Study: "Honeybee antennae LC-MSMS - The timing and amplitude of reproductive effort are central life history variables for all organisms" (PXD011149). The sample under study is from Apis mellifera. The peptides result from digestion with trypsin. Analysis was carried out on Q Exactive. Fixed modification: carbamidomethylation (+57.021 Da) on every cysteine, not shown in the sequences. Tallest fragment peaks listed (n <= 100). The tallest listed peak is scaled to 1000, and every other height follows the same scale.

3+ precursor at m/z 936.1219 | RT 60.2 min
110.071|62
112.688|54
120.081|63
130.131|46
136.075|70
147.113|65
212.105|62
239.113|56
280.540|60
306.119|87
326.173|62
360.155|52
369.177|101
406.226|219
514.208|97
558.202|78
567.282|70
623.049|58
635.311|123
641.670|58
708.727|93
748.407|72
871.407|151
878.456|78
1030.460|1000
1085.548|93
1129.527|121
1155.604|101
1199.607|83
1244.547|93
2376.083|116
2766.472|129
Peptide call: HTEPGILSM[Oxidation]ANAGPNTNGSQFFITSAK (prob. 0.90)
Chemical formula: C121H188N34O41S | Theoretical neutral mass: 2805.3392 Da | Matched intensity: 23% | Taxon: Apis mellifera | Order taken from the database: H1-T2, E3-I6, S8-T16, G18-I23, T24-A26
Annotation: 406.23 (y4) | 635.31 (b6) | 1085.55 (y10) | 1199.61 (y11) | 748.41 (b7) | 147.11 (y1) | 120.08 (immonium F) | 110.07 (immonium H) | 239.11 (b2)